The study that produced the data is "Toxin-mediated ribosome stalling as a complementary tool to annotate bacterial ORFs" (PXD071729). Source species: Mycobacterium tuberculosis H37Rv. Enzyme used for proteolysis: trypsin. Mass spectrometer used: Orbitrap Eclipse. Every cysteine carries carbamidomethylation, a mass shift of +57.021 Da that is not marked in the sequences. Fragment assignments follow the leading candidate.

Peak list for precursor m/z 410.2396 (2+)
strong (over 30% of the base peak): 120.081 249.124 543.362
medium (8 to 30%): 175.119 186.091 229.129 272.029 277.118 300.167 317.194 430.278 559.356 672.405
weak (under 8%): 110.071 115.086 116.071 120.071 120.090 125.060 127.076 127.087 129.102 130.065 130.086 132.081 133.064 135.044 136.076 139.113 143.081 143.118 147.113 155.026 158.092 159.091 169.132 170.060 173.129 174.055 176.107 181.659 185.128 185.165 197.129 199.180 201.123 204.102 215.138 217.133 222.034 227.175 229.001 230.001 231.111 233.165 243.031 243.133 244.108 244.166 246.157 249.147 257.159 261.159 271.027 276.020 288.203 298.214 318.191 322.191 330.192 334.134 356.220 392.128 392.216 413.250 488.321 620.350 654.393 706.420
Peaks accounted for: y1 +R at 175.119, y2 +A at 246.157, y3 +A at 317.194, y4 +L at 430.278, y5 +L at 543.362, y6 +E at 672.405, b2 +FE at 277.118, y1-NH3 at 158.092, y2-NH3 at 229.129, y3-NH3 at 300.167, y4-NH3 at 413.250, y6-H2O at 654.393, a2 at 249.124, internal-AA-CO at 115.086, internal-AA at 143.081, internal-LA at 185.128, internal-LL-CO at 199.180, internal-EL-CO at 215.138, internal-LL at 227.175, internal-EL at 243.133, internal-LLA at 298.214, internal-ELL at 356.220, imm. F at 120.081
Interpretation: FELLAAR
Estimated probability: 99%
Chemical formula: C38H62N10O10
Theoretical neutral mass: 818.4650 Da
Precursor mass error: -0.5 ppm
Bonds covered: 6 of 6
Species: Mycobacterium tuberculosis
Observed mass: 818.465 Da